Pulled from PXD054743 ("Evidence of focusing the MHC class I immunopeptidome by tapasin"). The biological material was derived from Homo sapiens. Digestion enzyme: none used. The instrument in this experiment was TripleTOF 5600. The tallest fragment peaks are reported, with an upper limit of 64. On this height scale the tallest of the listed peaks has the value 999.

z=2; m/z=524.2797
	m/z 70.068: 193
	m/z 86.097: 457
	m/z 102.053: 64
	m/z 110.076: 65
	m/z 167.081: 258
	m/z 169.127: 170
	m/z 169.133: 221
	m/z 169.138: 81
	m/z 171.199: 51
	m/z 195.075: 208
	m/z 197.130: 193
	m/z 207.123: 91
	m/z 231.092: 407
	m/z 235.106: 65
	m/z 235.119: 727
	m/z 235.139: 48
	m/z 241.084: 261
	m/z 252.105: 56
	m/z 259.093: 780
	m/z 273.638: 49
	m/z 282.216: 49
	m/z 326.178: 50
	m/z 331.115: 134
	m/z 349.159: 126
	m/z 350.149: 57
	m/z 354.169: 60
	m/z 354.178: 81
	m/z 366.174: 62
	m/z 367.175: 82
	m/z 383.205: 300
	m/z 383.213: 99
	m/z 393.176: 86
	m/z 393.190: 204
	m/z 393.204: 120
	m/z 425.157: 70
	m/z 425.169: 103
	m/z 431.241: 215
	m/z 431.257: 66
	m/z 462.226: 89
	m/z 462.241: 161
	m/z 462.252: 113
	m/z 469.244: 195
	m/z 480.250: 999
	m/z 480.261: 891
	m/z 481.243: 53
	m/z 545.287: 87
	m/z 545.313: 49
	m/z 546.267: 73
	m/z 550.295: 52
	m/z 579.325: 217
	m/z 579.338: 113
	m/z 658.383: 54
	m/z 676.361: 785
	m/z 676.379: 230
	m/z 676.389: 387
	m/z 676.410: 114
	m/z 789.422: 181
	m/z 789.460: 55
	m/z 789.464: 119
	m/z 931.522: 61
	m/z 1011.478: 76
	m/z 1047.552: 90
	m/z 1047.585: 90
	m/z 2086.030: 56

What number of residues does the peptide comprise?
Its length is 9 residues.

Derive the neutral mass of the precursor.
Result 1046.545 Da; calc: (m/z − 1.00728) × 2.

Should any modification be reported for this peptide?
None to report.

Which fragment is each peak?
imm. L/I (86.097), a1 (102.053), b2-H2O (241.084), b2 (259.093), b3-H2O (354.169), y3-NH3 (366.174), y3 (383.205), PVPH internal (431.241), y4 (480.261), PVPHN internal (545.287), y5 (579.325), y6 (676.379), y7 (789.460), precursor (1047.552)

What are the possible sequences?
EELPVPHNI
Confidence in the match: 99%

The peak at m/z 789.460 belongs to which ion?
That's y7 at m/z 789.460, in other words the last 7 residues (LPVPHNI), charge 1+.